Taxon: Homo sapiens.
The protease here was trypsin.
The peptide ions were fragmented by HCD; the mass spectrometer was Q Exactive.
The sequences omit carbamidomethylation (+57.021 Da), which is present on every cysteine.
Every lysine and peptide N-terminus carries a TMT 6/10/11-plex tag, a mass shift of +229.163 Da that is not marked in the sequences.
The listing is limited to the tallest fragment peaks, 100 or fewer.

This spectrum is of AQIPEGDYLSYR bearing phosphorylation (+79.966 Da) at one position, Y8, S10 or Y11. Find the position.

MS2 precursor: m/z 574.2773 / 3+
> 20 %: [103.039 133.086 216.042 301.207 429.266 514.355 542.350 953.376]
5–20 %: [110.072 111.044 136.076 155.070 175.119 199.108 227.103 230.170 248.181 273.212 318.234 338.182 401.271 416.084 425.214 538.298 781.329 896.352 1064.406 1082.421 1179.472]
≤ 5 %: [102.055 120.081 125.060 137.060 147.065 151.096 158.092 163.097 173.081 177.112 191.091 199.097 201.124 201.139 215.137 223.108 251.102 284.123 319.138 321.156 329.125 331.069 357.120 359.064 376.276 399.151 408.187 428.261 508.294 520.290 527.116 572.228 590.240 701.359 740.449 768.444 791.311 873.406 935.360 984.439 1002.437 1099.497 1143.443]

Y8 fits y3 at 425.214 and y4 at 538.298; the alternative, S10, fails to. y2 at 338.182, y3 at 425.214 and y4 at 538.298 can be matched with the modification on Y8, but not with it on Y11. The answer is Y8, corresponding to AQIPEGDY[+79.9663]LSYR.

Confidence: very high
Peak labels:
m/z 102.055: immonium E
m/z 136.076: immonium Y
m/z 158.092: y1-NH3
m/z 175.119: y1
m/z 199.108: internal PE-CO
m/z 201.124: internal LS
m/z 216.042: immonium Y(ph)
m/z 223.108: internal SY-CO
m/z 227.103: internal PE
m/z 230.170: intact tag
m/z 251.102: internal SY
m/z 273.212: a1
m/z 284.123: internal PEG
m/z 301.207: b1
m/z 321.156: y2-NH3
m/z 329.125: internal Y[+79.9663]L-CO
m/z 331.069: internal DY[+79.9663]-CO
m/z 338.182: y2
m/z 357.120: internal Y[+79.9663]L
m/z 359.064: internal DY[+79.9663]
m/z 399.151: internal PEGD
m/z 401.271: a2
m/z 408.187: y3-NH3
m/z 416.084: internal GDY[+79.9663]
m/z 425.214: y3
m/z 429.266: b2
m/z 514.355: a3
m/z 520.290: y4-H2O
m/z 538.298: y4
m/z 542.350: b3
m/z 590.240: y9²⁺
m/z 740.449: a5
m/z 768.444: b5
m/z 781.329: y5
m/z 896.352: y6
m/z 935.360: y7-H2O
m/z 953.376: y7
m/z 1064.406: y8-H2O
m/z 1082.421: y8
m/z 1179.472: y9